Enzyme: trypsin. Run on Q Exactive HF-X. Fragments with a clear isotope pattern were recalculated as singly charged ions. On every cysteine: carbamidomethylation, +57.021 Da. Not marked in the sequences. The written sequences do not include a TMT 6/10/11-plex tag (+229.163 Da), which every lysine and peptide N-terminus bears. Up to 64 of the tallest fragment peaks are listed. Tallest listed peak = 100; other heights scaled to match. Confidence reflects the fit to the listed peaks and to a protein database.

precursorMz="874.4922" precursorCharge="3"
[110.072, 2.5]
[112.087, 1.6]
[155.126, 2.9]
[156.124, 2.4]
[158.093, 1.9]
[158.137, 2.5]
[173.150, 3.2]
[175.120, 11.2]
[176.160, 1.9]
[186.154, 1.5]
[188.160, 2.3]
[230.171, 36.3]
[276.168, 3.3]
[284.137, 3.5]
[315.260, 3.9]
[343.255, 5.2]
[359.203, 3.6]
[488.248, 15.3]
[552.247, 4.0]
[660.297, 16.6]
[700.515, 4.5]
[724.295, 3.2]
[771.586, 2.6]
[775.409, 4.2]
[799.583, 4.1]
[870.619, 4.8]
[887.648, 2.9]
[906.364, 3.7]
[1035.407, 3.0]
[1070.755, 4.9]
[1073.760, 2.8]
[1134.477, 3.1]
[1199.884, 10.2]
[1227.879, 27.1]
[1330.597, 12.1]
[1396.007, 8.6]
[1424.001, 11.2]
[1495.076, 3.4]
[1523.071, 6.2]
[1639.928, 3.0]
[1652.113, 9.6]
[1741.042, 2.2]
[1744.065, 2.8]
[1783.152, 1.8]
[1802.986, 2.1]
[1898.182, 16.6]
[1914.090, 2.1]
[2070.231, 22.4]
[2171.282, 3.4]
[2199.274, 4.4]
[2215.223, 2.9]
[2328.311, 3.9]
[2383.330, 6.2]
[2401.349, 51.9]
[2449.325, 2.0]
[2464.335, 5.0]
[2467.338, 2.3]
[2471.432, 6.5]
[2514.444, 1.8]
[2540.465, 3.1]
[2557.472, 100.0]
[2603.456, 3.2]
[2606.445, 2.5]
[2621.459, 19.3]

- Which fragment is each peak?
  112.087 [Imm-R-NH3] | 158.093 [y1-NH3] | 175.120 [y1] | 230.171 [intact tag] | 276.168 [y2] | 315.260 [a1] | 343.255 [b1] | 359.203 [y3-CH4SO] | 488.248 [y4-CH4SO] | 552.247 [y4] | 660.297 [y6-CH4SO] | 700.515 [b2] | 724.295 [y6] | 771.586 [a3] | 799.583 [b3] | 870.619 [b4] | 906.364 [y8-CH4SO] | 1035.407 [y9-CH4SO] | 1134.477 [y10-CH4SO] | 1199.884 [a5] | 1227.879 [b5] | 1330.597 [y12-CH4SO] | 1396.007 [a7] | 1424.001 [b7] | 1495.076 [a8] | 1523.071 [b8] | 1652.113 [b9] | 1783.152 [b10] | 1898.182 [b11] | 2070.231 [b13] | 2171.282 [a14] | 2199.274 [b14] | 2215.223 [y16-CH4SO] | 2328.311 [b15-H2O] | 2621.459 [precursor]

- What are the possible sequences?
  IKVAKPVVEMDGDEM[+15.9949]TR (prob. 99%)